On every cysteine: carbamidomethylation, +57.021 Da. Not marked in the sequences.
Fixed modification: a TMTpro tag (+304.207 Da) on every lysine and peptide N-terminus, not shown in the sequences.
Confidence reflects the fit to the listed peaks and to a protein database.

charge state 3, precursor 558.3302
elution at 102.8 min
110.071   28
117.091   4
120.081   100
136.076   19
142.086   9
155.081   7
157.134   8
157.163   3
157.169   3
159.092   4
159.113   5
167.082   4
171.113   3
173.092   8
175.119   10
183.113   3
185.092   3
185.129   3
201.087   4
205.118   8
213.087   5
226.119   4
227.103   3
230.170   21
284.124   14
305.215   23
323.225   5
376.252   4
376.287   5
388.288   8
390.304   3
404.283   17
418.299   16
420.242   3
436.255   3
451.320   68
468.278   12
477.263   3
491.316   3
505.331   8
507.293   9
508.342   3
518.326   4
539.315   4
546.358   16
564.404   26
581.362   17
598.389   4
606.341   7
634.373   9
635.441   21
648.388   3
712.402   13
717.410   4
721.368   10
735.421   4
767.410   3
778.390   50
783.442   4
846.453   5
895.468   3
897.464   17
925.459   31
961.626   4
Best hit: VSDDGFIAIK
Match confidence: confident
Molecular formula: C64[13C]14H127N13[15N]4O22; Monoisotopic mass: 1671.9693 Da; Intensity explained: 53%; Cleavages seen: 9 of 9; From protein: Proline dehydrogenase 1, mitochondrial (PRODH, O43272)
Peak identities: 120.081 (Imm-F) | 451.320 (y(1)) | 778.390 (b(5)) | 925.459 (b(6)) | 564.404 (y(2)) | 305.215 (intact tag) | 635.441 (y(3)) | 897.464 (a(6)) | 404.283 (b(1)) | 721.368 (b(4)) | 157.134 (int(IA-CO)) | 606.341 (b(3)) | 376.287 (a(1)) | 185.129 (int(IA)) | 491.316 (b(2))

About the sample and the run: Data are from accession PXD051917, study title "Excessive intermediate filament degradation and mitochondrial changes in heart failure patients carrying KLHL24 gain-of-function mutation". The sample was sourced from Homo sapiens. Proteolysis was carried out with trypsin. The instrument in this experiment was Orbitrap Exploris 480; ions were fragmented by HCD.